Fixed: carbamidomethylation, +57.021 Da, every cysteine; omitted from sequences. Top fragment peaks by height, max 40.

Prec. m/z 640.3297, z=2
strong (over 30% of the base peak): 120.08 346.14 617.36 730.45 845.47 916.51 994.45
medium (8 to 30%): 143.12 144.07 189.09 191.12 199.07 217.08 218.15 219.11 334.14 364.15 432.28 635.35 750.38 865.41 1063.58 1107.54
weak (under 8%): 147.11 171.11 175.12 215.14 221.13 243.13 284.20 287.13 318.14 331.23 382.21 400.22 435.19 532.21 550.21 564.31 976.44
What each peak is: y1 147.11, y2 218.15, y3 331.23, y4 432.28, y6 617.36, y7 730.45, y8 845.47, y9 916.51, y10 1063.58, b2 217.08, b3 364.15, b4 435.19, b5 550.21, b2-H2O 199.07, b3-H2O 346.14, b5-H2O 532.21, a2 189.09, IG-CO internal 143.12, IG internal 171.11, FA-CO internal 191.12, TI internal 215.14, FA internal 219.11, GQT internal 287.13, FAD internal 334.14, IGQT internal 400.22, immonium F 120.08
Peptide candidates:
  DTFADIGQTIAK 70%
  ESFADIGQTLAK 25%
More than one peptide fits the precursor and some of the fragments.
Measured neutral mass: 1278.645 Da

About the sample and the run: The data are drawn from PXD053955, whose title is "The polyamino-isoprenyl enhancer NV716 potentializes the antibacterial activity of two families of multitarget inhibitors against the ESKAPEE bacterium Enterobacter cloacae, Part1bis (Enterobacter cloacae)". Material from Enterobacter cloacae was analysed. Experimental condition: strain: ATCC 23355; material: cell lysate; extract: streptavidin enrichment of click-labelled proteins. Protein digestion was performed with trypsin. Analysis was carried out on Q Exactive Plus. Fragments with a clear isotope pattern were recalculated as singly charged ions.